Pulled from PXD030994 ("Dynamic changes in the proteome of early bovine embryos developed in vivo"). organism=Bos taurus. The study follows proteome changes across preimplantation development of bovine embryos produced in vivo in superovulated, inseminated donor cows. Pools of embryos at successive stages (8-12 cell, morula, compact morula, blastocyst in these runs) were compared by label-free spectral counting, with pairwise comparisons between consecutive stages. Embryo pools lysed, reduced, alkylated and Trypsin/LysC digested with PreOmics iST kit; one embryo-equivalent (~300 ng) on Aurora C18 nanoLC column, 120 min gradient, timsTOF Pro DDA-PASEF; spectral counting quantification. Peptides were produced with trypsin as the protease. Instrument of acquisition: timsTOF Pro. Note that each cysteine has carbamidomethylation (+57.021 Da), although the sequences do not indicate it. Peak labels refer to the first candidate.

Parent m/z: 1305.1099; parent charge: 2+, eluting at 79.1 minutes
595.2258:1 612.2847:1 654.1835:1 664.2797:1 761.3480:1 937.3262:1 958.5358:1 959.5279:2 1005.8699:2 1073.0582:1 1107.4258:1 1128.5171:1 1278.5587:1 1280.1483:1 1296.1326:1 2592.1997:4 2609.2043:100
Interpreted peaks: y8 (958.5358), b8 (937.3262), b10 (1107.4258), prec-H2O++ (1296.1326), prec (2609.2043)
Suggested sequence: LNEDM[Oxidation]ACSVAGITSDANVLTNELR, probability 0.60
Precursor neutral mass: 2608.205 Da